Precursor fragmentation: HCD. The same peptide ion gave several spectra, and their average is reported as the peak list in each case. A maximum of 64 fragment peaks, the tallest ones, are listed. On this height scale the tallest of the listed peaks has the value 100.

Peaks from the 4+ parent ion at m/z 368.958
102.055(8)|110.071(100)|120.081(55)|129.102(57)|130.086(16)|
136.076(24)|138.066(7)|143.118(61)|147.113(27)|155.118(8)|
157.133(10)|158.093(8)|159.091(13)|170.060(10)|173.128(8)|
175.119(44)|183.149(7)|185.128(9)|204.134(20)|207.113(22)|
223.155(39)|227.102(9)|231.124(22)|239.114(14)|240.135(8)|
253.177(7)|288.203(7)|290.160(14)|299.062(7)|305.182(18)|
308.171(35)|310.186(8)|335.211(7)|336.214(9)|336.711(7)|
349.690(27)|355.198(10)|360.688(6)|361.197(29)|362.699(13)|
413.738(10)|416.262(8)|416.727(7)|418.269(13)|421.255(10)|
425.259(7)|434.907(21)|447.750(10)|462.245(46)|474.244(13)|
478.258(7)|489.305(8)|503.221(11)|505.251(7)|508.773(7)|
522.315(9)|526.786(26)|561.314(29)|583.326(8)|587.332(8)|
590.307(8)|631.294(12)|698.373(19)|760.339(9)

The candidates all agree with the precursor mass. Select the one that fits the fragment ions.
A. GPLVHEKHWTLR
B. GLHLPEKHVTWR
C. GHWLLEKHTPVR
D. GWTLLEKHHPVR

B; GLHLPEKHVTWR. b and y ions with a match: 2 for A, 13 for B, 2 for C and 1 for D.

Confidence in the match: near certain, 99%
Peak identities:
102.055	imm. E
110.071	imm. H
143.118	a2
158.093	y1-NH3
159.091	imm. W
175.119	y1
227.102	internal PE
290.160	b3-H2O
308.171	b3
349.690	y5++
355.198	internal PEK
361.197	y2
413.738	y6++
421.255	b4
434.907	y10+++
447.750	b8-H2O++
462.245	y3
478.258	y7++
526.786	y8++
561.314	y4
583.326	y9++
698.373	y5